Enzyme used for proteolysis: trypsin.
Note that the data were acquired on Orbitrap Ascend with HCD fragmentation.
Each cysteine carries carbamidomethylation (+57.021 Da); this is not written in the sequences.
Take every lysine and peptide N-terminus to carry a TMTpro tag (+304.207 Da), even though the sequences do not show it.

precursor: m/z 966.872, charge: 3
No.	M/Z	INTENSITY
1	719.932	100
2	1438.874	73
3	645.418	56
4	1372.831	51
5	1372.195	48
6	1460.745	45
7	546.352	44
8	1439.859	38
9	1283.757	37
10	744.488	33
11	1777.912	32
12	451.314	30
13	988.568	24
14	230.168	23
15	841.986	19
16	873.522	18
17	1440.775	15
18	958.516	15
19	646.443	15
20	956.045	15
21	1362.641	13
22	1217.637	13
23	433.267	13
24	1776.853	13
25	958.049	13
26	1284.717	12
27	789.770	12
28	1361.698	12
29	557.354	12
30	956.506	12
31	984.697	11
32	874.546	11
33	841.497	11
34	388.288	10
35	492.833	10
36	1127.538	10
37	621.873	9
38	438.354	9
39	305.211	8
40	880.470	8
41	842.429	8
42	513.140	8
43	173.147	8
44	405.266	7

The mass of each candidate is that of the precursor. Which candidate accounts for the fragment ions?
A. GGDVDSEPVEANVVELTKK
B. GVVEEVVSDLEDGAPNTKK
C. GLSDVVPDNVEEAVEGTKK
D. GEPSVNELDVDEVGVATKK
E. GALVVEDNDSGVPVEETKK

E, which is GALVVEDNDSGVPVEETKK.

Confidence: almost certain, 99%
Interpreted peaks: {"y1": 451.31, "y3(2+)": 492.83, "y4(2+)": 557.35, "y5(2+)": 621.87, "y7": 1438.87, "y7(2+)": 719.93, "y10(2+)": 841.50, "y12(2+)": 956.05, "b2": 433.27, "b3": 546.35, "b4": 645.42, "b5": 744.49, "b6": 873.52, "b7": 988.57, "b9": 1217.64, "b11": 1361.70, "b12": 1460.75, "tag ion": 305.21}